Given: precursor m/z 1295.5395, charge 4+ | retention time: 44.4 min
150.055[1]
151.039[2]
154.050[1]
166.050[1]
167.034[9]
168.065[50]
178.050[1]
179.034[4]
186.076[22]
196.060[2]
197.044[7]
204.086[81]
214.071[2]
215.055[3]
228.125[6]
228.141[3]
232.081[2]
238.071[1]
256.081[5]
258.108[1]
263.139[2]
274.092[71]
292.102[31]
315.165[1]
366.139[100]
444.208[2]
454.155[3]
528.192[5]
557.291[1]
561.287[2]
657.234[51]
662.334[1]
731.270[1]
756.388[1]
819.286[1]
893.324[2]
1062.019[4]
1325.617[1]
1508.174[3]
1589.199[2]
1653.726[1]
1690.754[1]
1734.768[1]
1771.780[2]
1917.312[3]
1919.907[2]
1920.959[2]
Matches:
1. SVQEIQATFFYFTPNK plus an N-glycan near 3259 Da; its composition is open: good
Fragment matches: 168.065 (ox HexNAc-2H2O), 186.076 (ox HexNAc-H2O), 204.086 (ox HexNAc), 258.108 (int. QE), 274.092 (ox NeuAc-H2O), 292.102 (ox NeuAc), 315.165 (b3+), 366.139 (ox HexHexNAc), 444.208 (b4+), 528.192 (ox Hex2HexNAc), 557.291 (b5+), 657.234 (ox HexHexNAcNeuAc), 756.388 (b7+), 1062.019 (Y1++), 1325.617 (Y4++)

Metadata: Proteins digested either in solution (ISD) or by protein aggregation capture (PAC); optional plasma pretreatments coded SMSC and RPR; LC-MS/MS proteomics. enzyme=trypsin. Fragmentation was carried out by HCD.